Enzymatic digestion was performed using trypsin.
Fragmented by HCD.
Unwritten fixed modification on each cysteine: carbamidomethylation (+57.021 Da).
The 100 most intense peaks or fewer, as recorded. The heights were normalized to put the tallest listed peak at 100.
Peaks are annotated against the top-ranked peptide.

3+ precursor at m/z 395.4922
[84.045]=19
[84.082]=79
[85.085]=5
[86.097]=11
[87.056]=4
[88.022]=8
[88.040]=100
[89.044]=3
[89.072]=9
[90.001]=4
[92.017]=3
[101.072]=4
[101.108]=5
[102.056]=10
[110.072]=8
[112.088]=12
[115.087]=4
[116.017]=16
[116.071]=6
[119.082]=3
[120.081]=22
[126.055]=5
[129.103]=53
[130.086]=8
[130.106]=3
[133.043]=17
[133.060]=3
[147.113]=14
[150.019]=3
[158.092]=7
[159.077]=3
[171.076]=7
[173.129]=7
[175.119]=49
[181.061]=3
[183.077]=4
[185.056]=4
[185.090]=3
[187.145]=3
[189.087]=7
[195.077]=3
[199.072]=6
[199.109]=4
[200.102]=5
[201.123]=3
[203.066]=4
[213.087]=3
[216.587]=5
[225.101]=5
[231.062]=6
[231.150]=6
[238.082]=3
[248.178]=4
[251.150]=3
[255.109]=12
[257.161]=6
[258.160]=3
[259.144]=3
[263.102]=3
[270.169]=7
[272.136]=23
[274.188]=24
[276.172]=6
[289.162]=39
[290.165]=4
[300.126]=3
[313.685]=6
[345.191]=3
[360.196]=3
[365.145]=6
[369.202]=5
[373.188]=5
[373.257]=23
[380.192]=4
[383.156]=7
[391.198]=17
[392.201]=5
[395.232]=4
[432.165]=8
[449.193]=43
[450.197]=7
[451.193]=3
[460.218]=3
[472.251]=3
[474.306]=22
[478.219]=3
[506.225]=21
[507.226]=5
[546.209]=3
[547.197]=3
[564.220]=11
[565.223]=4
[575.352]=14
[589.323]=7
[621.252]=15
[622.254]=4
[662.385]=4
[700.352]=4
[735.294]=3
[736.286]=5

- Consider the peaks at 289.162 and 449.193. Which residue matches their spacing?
  Gap: 160.031 | Match: cysteine (C) with carbamidomethylation | Residue mass: 160.031

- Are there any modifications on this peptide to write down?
  No, none.

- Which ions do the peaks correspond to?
  175.119 (y1), 289.162 (y2), 449.193 (y3), 225.101 (y3 2+), 564.220 (y4), 276.172 (b2), 391.198 (b3), 506.225 (b4), 621.252 (b5), 736.286 (b6), 158.092 (y1-NH3), 272.136 (y2-NH3), 432.165 (y3-NH3), 216.587 (y3-NH3 2+), 546.209 (y4-H2O), 547.197 (y4-NH3), 258.160 (b2-H2O), 259.144 (b2-NH3), 373.188 (b3-H2O), 101.108 (a1), 248.178 (a2), 84.082 (imm. K-NH3), 87.056 (imm. N), 88.040 (imm. D), 112.088 (imm. R-NH3), 120.081 (imm. F), 133.043 (imm. C(cam)), 85.085 (imm. K-NH3 13C), 89.044 (imm. D 13C), 290.165 (y2 13C), 392.201 (b3 13C), 450.197 (y3 13C), 507.226 (b4 13C), 565.223 (y4 13C), 622.254 (b5 13C)

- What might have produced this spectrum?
  KFDDDDCNR
Match probability: 99%
Likely interfering peptide: ESTTVVR (2+), giving 274.188 (y2), 373.257 (y3), 474.306 (y4), 575.352 (y5), 662.385 (y6)